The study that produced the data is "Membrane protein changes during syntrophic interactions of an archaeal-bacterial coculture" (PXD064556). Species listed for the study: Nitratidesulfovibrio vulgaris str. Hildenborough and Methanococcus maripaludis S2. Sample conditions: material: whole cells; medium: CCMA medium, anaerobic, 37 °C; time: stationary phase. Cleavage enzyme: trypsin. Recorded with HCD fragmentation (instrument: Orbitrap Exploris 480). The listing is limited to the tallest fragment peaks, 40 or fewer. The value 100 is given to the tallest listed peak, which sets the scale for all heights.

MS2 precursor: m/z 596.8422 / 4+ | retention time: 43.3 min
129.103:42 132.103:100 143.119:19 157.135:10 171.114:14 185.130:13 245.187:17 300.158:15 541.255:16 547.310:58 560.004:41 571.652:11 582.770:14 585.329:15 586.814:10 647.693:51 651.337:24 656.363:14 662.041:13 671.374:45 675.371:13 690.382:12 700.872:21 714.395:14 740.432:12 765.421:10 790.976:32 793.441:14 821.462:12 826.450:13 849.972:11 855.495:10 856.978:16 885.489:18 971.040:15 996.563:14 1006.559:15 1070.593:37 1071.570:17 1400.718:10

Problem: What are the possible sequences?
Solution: KVDLEKAASTEEVKLALDAAGLL
Estimated probability: 99%

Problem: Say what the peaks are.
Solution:
y_1	132.103
y_2	245.187
y_13++	671.374
y_15++	765.421
b_5	585.329
b_8	855.495
b_11++	586.814
b_12++	651.337
b_13	1400.718
b_13++	700.872
b_15++	821.462
b_16++	856.978
b_16+++	571.652
b_18++	971.040
b_18+++	647.693
b_19++	1006.559
b_21++	1070.593
internal-GL-CO	143.119
internal-LA-CO	157.135
internal-GL	171.114
internal-LA	185.130
internal-ALD	300.158

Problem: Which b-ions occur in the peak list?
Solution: b5, b8, b11, b12, b13, b15, b16, b18, b19 and b21.

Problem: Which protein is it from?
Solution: Large ribosomal subunit protein eL14 (rpl14e, Q6LZK2, Methanococcus maripaludis), residues 55 to 77.

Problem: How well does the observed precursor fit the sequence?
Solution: Calculation gives m/z 596.8375, hence an error of +7.8 ppm.